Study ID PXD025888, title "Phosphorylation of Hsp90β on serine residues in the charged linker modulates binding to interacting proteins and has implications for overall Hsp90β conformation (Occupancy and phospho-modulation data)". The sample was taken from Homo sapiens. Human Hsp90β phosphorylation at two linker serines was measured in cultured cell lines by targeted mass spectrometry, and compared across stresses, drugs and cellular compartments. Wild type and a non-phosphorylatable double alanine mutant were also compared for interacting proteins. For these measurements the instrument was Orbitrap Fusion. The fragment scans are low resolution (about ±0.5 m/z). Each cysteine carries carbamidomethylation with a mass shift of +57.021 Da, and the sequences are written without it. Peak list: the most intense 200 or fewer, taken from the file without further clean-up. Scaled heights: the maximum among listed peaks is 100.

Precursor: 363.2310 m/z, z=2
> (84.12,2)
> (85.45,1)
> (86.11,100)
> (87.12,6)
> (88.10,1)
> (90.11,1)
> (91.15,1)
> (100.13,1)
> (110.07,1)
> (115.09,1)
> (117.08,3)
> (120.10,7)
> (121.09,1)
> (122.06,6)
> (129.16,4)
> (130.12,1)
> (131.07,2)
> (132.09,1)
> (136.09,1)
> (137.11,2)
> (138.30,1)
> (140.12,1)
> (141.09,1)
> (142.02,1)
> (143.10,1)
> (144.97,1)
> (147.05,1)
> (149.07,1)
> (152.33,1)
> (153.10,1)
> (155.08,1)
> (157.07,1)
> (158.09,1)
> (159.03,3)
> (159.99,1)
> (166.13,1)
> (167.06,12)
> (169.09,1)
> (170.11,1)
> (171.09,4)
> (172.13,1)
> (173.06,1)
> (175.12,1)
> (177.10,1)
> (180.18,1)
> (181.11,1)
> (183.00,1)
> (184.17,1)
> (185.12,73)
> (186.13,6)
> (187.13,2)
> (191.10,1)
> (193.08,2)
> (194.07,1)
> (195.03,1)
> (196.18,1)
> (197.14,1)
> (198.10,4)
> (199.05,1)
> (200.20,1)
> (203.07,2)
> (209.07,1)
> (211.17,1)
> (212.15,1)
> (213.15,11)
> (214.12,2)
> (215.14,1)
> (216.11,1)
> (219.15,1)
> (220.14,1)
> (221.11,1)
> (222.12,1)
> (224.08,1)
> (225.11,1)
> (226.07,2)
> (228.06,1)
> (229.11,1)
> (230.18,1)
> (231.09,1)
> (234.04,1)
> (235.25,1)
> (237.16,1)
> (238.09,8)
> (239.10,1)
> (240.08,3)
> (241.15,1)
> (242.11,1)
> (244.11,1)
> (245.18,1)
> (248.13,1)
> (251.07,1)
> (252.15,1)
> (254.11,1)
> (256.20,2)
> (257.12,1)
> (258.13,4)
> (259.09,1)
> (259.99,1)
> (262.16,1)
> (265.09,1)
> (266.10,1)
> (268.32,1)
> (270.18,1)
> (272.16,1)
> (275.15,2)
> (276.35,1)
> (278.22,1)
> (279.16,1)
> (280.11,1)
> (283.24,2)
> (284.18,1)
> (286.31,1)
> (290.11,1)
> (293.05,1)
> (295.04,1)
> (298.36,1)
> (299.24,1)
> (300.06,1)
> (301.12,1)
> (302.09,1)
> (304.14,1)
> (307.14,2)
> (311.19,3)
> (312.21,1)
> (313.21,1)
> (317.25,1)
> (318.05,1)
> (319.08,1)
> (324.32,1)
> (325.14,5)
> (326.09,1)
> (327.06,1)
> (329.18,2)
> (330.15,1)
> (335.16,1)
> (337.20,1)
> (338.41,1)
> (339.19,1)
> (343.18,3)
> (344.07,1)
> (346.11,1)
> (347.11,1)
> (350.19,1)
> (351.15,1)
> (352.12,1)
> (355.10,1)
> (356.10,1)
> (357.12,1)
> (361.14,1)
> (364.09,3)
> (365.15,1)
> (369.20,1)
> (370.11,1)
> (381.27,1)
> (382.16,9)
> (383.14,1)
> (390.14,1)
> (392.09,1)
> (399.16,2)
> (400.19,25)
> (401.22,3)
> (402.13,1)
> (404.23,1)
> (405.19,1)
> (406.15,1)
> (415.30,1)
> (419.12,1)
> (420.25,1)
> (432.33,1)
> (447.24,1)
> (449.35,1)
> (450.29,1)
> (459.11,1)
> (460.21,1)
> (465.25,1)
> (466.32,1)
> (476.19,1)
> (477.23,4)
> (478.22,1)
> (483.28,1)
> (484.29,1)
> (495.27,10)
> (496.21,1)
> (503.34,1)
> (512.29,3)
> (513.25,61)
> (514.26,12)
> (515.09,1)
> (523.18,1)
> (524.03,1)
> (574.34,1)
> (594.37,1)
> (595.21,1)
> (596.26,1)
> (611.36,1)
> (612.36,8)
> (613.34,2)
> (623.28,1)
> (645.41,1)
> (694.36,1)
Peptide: LVLGSAR[Label:13C(6)15N(4)]
Confidence in the match: firm
Close rivals: -
Modifications: a heavy SILAC label on R7
Formula: C25[13C]6H58N6[15N]4O9
Calculated mass: 724.4471 Da
Bonds covered: 5 of 6
Source protein: Periodic tryptophan protein 1 homolog (PWP1, Q13610)
Location: 476-482
Precursor neutral mass: 724.447 Da
Order taken from the database: A6-R7
Matched peaks: y1-H2O 167.06, y1 or a2 185.12, b2 213.15, y2-H2O 238.09, y2 256.20, y3-H2O 325.14, y3 343.18, y4-H2O 382.16, y4-H2O isotope 383.14, y4 400.19, y4 isotope 401.22, y5-H2O 495.27, y5-H2O isotope 496.21, y5 513.25, y5 isotope 514.26, y6 612.36, y6 isotope 613.34